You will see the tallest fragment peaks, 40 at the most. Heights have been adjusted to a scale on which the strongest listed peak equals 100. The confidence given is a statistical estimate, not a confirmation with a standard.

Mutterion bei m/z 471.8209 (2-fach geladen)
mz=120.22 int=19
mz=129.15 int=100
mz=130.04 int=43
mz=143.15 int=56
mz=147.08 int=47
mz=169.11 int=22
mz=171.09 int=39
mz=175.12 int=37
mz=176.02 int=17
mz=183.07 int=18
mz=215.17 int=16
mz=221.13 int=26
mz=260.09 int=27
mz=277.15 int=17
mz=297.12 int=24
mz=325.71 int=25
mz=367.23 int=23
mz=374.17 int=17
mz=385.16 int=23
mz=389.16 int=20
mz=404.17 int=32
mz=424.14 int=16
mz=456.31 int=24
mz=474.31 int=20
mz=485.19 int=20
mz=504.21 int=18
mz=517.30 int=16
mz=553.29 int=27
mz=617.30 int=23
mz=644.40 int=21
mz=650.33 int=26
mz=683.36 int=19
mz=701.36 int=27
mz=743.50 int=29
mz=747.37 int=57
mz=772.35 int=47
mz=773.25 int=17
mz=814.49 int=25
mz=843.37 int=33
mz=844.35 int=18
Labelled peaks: 147.08 (y_1 +K), 260.09 (y_2 +L), 474.31 (y_4 +LT), 644.40 (y_5 +K[+42.0106]), 772.35 (y_6 +K), 843.37 (y_7 +A), 171.09 (b_2 +VA), 683.36 (b_6), 143.15 (a_2), 773.25 (y_6 isotope), 844.35 (y_7 isotope)
Assignment: VAKK[+42.0106]LTLK (0.95)
Mods: acetylation on K4 | Chemical formula: C44H83N11O11 | From protein: Calsequestrin-1 (Casq1, P19633) | Protein positions: 218-225 | Measured neutral mass: 941.627 Da

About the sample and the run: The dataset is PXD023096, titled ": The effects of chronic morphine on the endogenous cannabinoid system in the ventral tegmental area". Organism of origin: Rattus norvegicus. Experimental condition: strain: Sprague Dawley; material: ventral tegmental area tissue; extract: RIPA lysate, SDS-PAGE in-gel trypsin digest. Acquisition instrument: Orbitrap Fusion Lumos. Expect fragment mass errors of up to 0.5 m/z.